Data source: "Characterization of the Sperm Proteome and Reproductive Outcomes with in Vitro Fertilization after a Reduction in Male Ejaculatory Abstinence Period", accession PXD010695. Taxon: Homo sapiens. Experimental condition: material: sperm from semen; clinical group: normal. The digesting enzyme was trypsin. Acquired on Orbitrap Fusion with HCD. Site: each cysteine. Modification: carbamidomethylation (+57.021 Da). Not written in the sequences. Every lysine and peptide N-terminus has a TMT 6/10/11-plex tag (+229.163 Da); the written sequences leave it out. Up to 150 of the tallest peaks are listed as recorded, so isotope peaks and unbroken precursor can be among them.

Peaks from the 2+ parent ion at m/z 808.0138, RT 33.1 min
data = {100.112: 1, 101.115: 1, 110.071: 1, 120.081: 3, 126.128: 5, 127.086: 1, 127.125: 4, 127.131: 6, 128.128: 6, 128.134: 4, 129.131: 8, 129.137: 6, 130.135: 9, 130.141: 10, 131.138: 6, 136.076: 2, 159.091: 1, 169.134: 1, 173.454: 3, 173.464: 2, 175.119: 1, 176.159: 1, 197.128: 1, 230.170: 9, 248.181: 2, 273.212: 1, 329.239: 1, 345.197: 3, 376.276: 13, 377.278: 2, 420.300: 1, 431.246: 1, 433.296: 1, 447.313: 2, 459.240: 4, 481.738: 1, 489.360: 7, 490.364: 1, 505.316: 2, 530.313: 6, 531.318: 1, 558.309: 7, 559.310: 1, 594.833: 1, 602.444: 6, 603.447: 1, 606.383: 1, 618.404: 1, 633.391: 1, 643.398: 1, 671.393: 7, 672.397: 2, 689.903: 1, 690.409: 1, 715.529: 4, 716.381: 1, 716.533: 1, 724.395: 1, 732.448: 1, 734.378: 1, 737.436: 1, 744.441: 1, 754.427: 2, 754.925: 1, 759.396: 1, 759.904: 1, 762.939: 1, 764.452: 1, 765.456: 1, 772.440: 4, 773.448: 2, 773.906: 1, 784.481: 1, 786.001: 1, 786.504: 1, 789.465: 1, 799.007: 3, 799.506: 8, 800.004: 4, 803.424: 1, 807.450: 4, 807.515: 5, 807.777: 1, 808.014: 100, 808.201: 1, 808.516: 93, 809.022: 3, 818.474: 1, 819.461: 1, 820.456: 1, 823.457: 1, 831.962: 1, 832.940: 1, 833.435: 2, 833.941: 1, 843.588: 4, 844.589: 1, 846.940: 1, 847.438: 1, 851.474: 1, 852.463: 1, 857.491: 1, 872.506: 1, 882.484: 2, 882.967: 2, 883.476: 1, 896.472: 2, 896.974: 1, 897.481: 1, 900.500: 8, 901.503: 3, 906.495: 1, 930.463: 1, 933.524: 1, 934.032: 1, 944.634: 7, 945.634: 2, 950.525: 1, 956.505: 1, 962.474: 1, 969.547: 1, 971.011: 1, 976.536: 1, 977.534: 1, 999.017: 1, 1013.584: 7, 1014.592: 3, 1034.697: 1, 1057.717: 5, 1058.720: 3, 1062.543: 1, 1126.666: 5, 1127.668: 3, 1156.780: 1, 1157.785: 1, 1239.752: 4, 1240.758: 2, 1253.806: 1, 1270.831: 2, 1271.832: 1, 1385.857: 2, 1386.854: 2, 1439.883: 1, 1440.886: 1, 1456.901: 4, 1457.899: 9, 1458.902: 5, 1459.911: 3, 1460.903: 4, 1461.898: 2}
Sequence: DNVLTQIILK, very high, 99%
Modifications: only the fixed ones
Formula: C68[13C]8H133N15[15N]2O20
Theoretical neutral mass: 1614.0122 Da
Explained intensity: 78%
Backbone bonds with an ion: 9 of 9
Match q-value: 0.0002
Species: Homo sapiens
Stretches of unproven order: none
Assigned peaks: tag reporter at 126.128 | tag reporter at 127.125 | tag reporter at 127.131 | tag reporter at 128.128 | tag reporter at 128.134 | tag reporter at 129.131 | tag reporter at 129.137 | tag reporter at 130.135 | tag reporter at 130.141 | tag reporter at 131.138 | whole tag at 230.170 | b_1 at 345.197 | y_1 at 376.276 | y_1 iso1 at 377.278 | a_2 at 431.246 | b_2 at 459.240 | y_2 at 489.360 | y_2 iso1 at 490.364 | a_3 at 530.313 | a_3 iso1 at 531.318 | b_3 at 558.309 | b_3 iso1 at 559.310 | y_3 at 602.444 | y_3 iso1 at 603.447 | a_4 at 643.398 | b_4 at 671.393 | b_4 iso1 at 672.397 | y_4 at 715.529 | y_4 iso1 at 716.533 | a_5 at 744.441 | b_5-H2O at 754.427 | b_5 at 772.440 | b_5 iso1 at 773.448 | p-H2O(2+) at 799.007 | p-NH3(2+) at 799.506 | p-NH3(2+) iso1 at 800.004 | p(2+) at 808.014 | p(2+) iso1 at 808.516 | p(2+) iso2 at 809.022 | y_5 at 843.588 | y_5 iso1 at 844.589 | a_6 at 872.506 | b_6-H2O at 882.484 | b_6 at 900.500 | b_6 iso1 at 901.503 | y_6 at 944.634 | y_6 iso1 at 945.634 | b_7 at 1013.584 | b_7 iso1 at 1014.592 | y_7 at 1057.717 | y_7 iso1 at 1058.720 | b_8 at 1126.666 | b_8 iso1 at 1127.668 | y_8 at 1156.780 | y_8 iso1 at 1157.785 | b_9 at 1239.752 | b_9 iso1 at 1240.758 | y_9-NH3 at 1253.806 | y_9 at 1270.831 | y_9 iso1 at 1271.832